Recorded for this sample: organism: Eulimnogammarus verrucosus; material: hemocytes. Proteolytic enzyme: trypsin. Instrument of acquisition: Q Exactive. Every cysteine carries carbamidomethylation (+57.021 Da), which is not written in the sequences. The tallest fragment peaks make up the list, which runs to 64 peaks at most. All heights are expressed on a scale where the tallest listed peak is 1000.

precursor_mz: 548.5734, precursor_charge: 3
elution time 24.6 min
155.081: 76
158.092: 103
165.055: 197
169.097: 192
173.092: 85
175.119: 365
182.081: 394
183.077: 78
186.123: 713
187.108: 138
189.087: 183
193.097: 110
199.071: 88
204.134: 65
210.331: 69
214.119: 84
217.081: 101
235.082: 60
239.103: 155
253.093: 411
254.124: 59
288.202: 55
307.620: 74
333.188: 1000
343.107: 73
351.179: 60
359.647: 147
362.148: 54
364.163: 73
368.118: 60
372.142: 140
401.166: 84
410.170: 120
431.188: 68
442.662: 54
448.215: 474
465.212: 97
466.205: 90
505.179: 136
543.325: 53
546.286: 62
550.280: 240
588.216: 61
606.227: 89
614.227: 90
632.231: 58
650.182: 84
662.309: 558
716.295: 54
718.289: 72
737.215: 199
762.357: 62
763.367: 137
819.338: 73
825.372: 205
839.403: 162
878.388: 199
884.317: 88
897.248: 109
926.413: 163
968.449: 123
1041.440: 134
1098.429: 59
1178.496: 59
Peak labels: 333.19 is y3+; 186.12 is a2+; 662.31 is y6+; 448.22 is y4+; 253.09 is internal-HD; 175.12 is y1+; 825.37 is y7+; 189.09 is internal-DT-CO; 926.41 is y8+; 359.65 is b6++; 505.18 is internal-HDHD; 1041.44 is y9+; 410.17 is b7++; 158.09 is y1-NH3+; 217.08 is internal-DT; 466.21 is b4+; 199.07 is internal-DT-H2O; 214.12 is b2+; 401.17 is b7-H2O++; 819.34 is b7+; 718.29 is b6+; 431.19 is y4-NH3+; 368.12 is internal-DHD; 351.18 is b3+; 1178.50 is y10+
Putative peptide: NVHDHDTYDVDGTR, 99%
Molecular formula: C67H98N22O27 | Theoretical neutral mass: 1642.6972 Da | Residues the ladder does not order: N1-V2, D9-V10, G12-T13